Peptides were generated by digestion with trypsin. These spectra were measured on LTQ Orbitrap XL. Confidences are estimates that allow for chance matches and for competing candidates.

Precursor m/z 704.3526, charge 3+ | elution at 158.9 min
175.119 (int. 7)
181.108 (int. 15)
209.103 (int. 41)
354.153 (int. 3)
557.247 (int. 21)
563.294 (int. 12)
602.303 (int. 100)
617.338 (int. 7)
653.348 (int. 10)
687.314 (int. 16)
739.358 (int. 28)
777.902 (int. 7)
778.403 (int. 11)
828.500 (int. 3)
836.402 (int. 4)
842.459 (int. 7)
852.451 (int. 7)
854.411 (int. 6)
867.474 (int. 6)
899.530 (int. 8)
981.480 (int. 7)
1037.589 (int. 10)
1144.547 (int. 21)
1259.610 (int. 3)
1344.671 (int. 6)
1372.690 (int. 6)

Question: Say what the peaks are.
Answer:
  175.12 y1 +R
  602.30 y5
  739.36 y6 +H
  852.45 y7 +L
  981.48 y8 +E
  1144.55 y9 +Y
  1344.67 y11 +SI
  777.90 y13++ +PL
  209.10 b2 +HA
  557.25 b5 +YNA
  854.41 b8 +PLS
  1259.61 b11 +IYE
  1372.69 b12 +L
  354.15 b3-H2O
  836.40 b8-H2O
  181.11 a2
  778.40 y13++ M+1

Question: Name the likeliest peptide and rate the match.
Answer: HAYNAPLSIYELHPGSWR
P(correct): 0.99

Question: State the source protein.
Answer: 1,4-alpha-glucan branching enzyme GlgB (glgB, Q88FN1), residues 245 to 262.

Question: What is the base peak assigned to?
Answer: m/z 602.303 represents y5, namely the last 5 residues (PGSWR), charge 1+.

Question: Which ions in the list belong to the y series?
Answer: y1, y5, y6, y7, y8, y9, y11 and y13.

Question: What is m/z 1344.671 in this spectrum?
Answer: Peak at m/z 1344.671, assigned y11: the last 11 residues (SIYELHPGSWR), charge 1+.